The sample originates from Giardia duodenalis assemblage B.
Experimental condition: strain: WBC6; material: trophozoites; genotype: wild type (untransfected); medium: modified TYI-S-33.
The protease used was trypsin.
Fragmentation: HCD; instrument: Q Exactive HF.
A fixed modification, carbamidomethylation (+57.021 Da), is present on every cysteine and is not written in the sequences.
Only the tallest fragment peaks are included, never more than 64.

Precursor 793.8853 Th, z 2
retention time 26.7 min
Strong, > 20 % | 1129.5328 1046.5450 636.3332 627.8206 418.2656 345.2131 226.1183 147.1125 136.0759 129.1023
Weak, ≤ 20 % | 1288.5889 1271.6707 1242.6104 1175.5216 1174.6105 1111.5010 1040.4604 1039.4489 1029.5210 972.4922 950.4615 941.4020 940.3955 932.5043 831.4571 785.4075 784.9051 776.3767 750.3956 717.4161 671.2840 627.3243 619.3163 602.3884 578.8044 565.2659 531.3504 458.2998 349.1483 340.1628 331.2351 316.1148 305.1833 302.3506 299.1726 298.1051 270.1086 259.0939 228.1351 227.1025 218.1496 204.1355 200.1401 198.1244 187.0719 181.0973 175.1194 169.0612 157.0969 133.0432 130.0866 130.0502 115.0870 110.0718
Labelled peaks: 129.1023 [y1-H2O] | 130.0866 [y1-NH3] | 147.1125 [y1] | 169.0612 [b2-H2O] | 187.0719 [b2] | 198.1244 [int(PQ-CO)] | 200.1401 [y2-H2O] | 218.1496 [y2] | 226.1183 [int(PQ)] | 227.1025 [int(EP)] | 298.1051 [b3-H2O] | 316.1148 [b3] | 331.2351 [y3] | 340.1628 [int(PQN)] | 418.2656 [y4] | 531.3504 [y5] | 578.8044 [y11-H2O²⁺] | 602.3884 [y6] | 627.3243 [y12-H2O²⁺] | 627.8206 [y12-NH3²⁺] | 636.3332 [y12²⁺] | 717.4161 [y7] | 831.4571 [y8] | 932.5043 [y9] | 1029.5210 [y10-NH3] | 1046.5450 [y10] | 1174.6105 [y11] | 1271.6707 [y12]
Proposed peptide: EGEPQNTNDALSLAK 0.99
Modified residues: none; Precursor mass error: -1.5 ppm; Order taken from the database: E1-G2